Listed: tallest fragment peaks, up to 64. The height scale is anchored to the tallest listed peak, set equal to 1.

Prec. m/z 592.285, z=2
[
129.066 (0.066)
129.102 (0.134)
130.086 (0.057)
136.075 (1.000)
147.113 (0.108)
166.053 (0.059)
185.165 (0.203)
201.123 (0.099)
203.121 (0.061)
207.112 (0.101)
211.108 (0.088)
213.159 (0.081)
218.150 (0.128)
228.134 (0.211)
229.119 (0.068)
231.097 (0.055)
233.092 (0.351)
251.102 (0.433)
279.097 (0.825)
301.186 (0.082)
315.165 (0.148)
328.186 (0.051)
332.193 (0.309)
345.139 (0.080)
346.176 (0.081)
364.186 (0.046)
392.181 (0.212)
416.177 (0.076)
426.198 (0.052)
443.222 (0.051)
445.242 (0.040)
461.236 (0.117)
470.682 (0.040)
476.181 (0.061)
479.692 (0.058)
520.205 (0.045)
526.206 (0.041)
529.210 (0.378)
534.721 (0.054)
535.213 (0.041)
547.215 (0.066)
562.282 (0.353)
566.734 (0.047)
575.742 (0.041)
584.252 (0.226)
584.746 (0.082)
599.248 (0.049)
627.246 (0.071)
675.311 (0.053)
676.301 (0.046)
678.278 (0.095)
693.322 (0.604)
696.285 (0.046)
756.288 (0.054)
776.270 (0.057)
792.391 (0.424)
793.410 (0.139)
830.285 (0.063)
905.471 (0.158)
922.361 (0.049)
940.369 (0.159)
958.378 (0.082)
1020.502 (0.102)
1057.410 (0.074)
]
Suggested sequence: YDIVMTENAK
Confidence: very strong, 99%
Mods: none
Molecular formula: C51H82N12O18S
Theoretical neutral mass: 1182.5591 Da
Share of listed intensity explained: 65%
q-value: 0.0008
Neutral mass: 1182.555 Da
Residues the ladder does not order: none
Ion assignments:
mz,ion
129.102,y1-H2O
130.086,y1-NH3
136.075,imm. Y
147.113,y1
185.165,int(IV-CO)
201.123,y2-NH3
213.159,int(IV)
218.150,y2
229.119,int(DI)
231.097,int(TE)
251.102,a2
279.097,b2
315.165,y3-NH3
328.186,int(DIV)
332.193,y3
345.139,int(TEN)
364.186,a3
392.181,b3
416.177,int(TENA)
443.222,y4-H2O
461.236,y4
476.181,int(MTEN)
562.282,y5
675.311,y6-H2O
676.301,y6-NH3
693.322,y6
792.391,y7
905.471,y8
1020.502,y9

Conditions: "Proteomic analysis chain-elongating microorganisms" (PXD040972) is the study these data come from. Cell pellets lysed by bead beating in TEAB/NaDOC/B-PER, TCA precipitation, reduction, alkylation, trypsin digestion, HLB SPE; nanoLC C18 (EASY-nLC 1200) with Q Exactive Plus Orbitrap, DDA top 10, label-free quantification. Sample details: organism: Clostridium kluyveri-dominated enrichment culture; material: cell pellet; medium: mineral medium. Digestion protease: trypsin. Tandem mass spectra were obtained by HCD.